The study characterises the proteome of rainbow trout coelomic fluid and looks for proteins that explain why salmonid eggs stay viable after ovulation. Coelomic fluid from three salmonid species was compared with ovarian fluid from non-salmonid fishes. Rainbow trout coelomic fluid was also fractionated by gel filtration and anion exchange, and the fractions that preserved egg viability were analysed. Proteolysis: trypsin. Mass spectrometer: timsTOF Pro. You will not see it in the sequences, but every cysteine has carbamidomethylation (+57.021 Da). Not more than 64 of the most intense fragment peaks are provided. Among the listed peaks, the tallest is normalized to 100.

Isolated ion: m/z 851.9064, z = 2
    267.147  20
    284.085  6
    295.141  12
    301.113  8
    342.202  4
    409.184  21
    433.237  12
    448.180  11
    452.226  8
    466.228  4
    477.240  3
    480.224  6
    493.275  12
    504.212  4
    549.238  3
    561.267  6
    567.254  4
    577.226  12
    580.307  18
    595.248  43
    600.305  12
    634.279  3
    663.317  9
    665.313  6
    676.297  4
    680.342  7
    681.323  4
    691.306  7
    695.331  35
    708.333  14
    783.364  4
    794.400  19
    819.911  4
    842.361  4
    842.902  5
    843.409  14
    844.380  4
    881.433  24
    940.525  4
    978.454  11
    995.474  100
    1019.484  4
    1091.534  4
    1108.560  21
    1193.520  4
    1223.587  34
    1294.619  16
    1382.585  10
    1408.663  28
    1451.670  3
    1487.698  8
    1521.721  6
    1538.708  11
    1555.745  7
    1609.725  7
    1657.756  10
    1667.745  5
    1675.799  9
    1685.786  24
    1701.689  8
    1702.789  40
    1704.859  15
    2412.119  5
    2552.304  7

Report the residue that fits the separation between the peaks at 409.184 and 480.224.
A difference of 71.040 is observed; it matches alanine (A), residue mass 71.037.

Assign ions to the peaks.
y4 433.237
y5 +F 580.307
y6 +D 695.331
y7 +V 794.400
y8 +S 881.433
y9 +N 995.474
y10 +I 1108.560
y11 +D 1223.587
y12 +A 1294.619
y13 +N 1408.663
y14 +F 1555.745
b2 +FF 295.141
b3 +N 409.184
b4 +A 480.224
b5 +D 595.248
b6 +I 708.333
y9-NH3 978.454
y10-NH3 1091.534
b6-NH3 691.306
a2 267.147
a4 452.226
a5 567.254
precursor-H2O 2+ 842.902
precursor 1702.789
internal NAD 301.113
internal FNAD 448.180

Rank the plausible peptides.
FFNADINSVDFANTK [99%]

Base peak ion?
The peak at m/z 995.474 belongs to y9, i.e. the last 9 residues (NSVDFANTK), charge 1+.

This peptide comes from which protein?
Serpin domain-containing protein (LOC110497872, A0A8C7UAK7, Oncorhynchus mykiss), residues 180 to 194.

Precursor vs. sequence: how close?
m/z calculated: 851.9072. Resulting error: -0.9 ppm.

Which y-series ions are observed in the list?
y4, y5, y6, y7, y8, y9, y10, y11, y12, y13 and y14.